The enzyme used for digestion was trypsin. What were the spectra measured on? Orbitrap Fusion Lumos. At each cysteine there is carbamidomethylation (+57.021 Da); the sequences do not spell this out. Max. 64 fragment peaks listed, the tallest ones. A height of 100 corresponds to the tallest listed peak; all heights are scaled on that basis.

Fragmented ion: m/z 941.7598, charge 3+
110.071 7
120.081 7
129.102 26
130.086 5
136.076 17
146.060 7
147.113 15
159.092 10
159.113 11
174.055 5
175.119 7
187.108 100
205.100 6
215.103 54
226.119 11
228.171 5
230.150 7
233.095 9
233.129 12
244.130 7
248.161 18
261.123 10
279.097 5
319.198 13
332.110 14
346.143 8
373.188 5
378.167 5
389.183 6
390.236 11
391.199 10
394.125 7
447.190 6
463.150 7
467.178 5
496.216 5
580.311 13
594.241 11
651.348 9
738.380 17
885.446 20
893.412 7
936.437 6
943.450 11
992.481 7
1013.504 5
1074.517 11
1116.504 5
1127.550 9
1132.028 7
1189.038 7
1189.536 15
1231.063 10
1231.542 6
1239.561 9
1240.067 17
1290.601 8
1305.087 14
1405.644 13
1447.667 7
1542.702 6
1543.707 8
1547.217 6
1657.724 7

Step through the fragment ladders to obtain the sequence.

Precursor: m/z 941.7598; charge: 3+; neutral mass: 2822.258 Da.

The y ions, taken from the C-terminus, build up from water plus a proton (19.018):
y1 147.113: +128.095 = K
y2 248.161: +101.048 = T
y3 319.198: +71.037 = A
y4 390.236: +71.038 = A
y5 580.311: +190.075 = W(+3.99)
y6 651.348: +71.037 = A
y7 738.380: +87.032 = S
y8 885.446: +147.066 = F
y9 1013.504: +128.058 = Q
y10 1127.550: +114.046 = N
y11 1290.601: +163.051 = Y
y12 1405.644: +115.043 = D
y13 1542.702: +137.058 = H
y14 1657.724: +115.022 = D
Delta (MH+ - last y): 1165.54 = residues left unassigned

b ladder (N-terminus first), start = proton (1.007):
b2 215.103: +214.096 = tentatively D + V, order unknown
b3 346.143: +131.040 = M
b4 447.190: +101.047 = T

From b 447.190, y 1657.724 and the neutral mass: 719.36 = residues left unassigned

Reading, N- to C-terminus: [214.096 Da]MT[719.36 Da]DHDYNQFSAW(+3.99)AATK (unresolved stretches are given as masses).

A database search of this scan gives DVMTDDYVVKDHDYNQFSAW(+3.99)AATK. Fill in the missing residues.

214.096 = DV (calculated 214.095)
719.36 = DDYVVK (calculated 719.349)
The whole peptide comes to 2822.249 Da, against 2822.258 measured.

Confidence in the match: 0.90
Peak labels: 187.108 (a2); 215.103 (b2); 129.102 (y1-H2O); 885.446 (y8); 248.161 (y2); 1240.067 (y21²⁺ 13C); 136.076 (Y immonium); 738.380 (y7); 147.113 (y1); 1189.536 (y20²⁺ 13C); 332.110 (internal TDD); 1305.087 (y22²⁺); 319.198 (y3); 580.311 (y5); 1405.644 (y12); 390.236 (y4); 1231.063 (y21-NH3²⁺); 159.092 (W immonium); 651.348 (y6); 1127.550 (y10); 1239.561 (y21²⁺); 233.095 (internal MT); 346.143 (b3); 1290.601 (y11); 1543.707 (y13 13C); 110.071 (H immonium); 893.412 (y15²⁺); 230.150 (y2-H2O); 463.150 (internal MTDD); 1657.724 (y14); 992.481 (y17²⁺); 1189.038 (y20²⁺); 120.081 (F immonium); 244.130 (internal KD); 394.125 (internal DDY); 205.100 (internal MT-CO); 447.190 (b4); 1542.702 (y13); 1013.504 (y9); 130.086 (y1-NH3); 378.167 (internal DYV); 279.097 (internal DY); 496.216 (internal KDHD); 228.171 (internal VK)